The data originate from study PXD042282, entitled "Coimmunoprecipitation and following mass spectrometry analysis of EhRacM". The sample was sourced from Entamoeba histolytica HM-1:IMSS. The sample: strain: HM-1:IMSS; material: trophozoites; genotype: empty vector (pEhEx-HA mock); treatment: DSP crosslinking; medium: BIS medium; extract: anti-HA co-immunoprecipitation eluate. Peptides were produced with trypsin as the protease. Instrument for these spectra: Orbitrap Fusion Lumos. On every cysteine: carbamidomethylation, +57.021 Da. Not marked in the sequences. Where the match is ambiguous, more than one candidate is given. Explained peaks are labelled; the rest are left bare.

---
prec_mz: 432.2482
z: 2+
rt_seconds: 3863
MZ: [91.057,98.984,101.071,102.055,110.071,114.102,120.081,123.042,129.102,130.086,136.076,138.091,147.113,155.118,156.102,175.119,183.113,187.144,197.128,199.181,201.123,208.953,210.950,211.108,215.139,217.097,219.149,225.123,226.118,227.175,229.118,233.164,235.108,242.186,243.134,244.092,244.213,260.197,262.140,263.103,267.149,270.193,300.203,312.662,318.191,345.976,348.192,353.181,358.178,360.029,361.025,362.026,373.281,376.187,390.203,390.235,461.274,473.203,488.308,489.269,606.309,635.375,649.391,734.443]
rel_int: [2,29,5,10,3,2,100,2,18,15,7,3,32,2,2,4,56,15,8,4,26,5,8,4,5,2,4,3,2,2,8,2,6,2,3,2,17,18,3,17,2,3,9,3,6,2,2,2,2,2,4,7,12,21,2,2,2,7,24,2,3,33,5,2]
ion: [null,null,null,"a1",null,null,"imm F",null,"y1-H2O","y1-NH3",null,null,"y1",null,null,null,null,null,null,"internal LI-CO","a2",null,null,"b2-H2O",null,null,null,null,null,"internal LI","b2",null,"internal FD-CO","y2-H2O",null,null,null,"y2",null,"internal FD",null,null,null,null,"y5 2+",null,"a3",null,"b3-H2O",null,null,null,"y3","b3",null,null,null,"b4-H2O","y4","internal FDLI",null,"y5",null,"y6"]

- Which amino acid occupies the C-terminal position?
  It is lysine (K).

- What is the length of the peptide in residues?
  Its length is 7 residues.

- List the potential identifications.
  EVFDLIK, probability 0.95